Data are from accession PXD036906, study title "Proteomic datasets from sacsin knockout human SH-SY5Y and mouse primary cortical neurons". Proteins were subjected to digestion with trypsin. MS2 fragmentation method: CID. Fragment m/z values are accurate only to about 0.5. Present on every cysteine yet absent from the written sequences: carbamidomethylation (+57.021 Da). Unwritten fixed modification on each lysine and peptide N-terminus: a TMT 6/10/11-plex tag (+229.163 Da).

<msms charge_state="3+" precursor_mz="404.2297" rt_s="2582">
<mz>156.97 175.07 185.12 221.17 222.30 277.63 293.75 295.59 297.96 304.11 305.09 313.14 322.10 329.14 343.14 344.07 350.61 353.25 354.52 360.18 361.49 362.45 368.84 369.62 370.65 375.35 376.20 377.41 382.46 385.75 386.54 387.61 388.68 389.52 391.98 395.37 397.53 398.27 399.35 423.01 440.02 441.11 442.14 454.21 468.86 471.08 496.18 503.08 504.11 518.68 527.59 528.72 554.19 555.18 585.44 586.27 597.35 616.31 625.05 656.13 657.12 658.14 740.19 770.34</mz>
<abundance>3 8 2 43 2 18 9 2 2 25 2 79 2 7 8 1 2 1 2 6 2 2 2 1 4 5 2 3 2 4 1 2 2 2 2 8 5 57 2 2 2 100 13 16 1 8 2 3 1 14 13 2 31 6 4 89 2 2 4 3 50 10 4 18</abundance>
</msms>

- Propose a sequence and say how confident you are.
  1. LQDALHER - 0.99

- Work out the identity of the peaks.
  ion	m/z
y3	441.11
b3	586.27
y5 2+	313.14
prec-H2O 3+	398.27
y3 2+	221.17
y4	554.19
y2	304.11
y4 2+	277.63
b5	770.34
b6 2+ or b2-NH3	454.21
b7 2+	518.68
y3 isotope	442.14
b3 2+	293.75
b1	343.14
b2	471.08
y1	175.07
b4 2+	329.14
y4 isotope	555.18
b5 2+	385.75
y6	740.19
y6 2+	370.65
y1-H2O	156.97

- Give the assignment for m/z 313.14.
  The ion y5 2+ accounts for m/z 313.14: the last 5 residues (ALHER), charge 2+.

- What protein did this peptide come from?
  Liprin-alpha 4 (Ppfia4, B8QI36), residues 58 to 65.